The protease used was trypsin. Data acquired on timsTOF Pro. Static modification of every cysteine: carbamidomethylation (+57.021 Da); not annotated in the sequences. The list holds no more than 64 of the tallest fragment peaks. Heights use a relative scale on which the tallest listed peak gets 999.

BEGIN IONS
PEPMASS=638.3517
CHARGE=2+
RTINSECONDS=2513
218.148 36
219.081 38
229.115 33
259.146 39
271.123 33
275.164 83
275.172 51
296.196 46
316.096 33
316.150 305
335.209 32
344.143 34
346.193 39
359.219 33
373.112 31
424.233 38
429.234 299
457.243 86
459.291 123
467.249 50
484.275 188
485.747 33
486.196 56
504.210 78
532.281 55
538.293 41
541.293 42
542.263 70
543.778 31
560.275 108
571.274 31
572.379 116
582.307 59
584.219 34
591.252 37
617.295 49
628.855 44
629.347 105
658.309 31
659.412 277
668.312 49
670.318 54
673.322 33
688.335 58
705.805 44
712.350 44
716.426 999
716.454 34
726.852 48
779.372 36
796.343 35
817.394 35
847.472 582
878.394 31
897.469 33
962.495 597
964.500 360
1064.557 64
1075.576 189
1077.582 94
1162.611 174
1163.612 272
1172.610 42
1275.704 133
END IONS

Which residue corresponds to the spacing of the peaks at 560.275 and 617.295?
The two peaks differ by 57.020; this matches glycine (G), residue mass 57.021.

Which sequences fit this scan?
LSLDMGSLIAGAK
Posterior probability: 0.99

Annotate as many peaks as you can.
* 218.148 = y2
* 275.172 = y3
* 296.196 = b3-H2O
* 316.150 = int. SLD
* 424.233 = y9²⁺
* 429.234 = b4
* 459.291 = y5
* 532.281 = a5
* 538.293 = y11²⁺
* 542.263 = b5-H2O
* 560.275 = b5
* 572.379 = y6
* 617.295 = b6
* 629.347 = p-H2O²⁺
* 659.412 = y7
* 716.426 = y8
* 847.472 = y9
* 962.495 = y10
* 1075.576 = y11
* 1162.611 = y12

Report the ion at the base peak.
m/z 716.426 is y8: the last 8 residues (GSLIAGAK), charge 1+.

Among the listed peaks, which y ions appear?
y2, y3, y5, y6, y7, y8, y9, y10, y11 and y12.

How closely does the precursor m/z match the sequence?
m/z (calc) = 638.3525; error = -1.2 ppm.

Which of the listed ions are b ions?
b4, b5 and b6.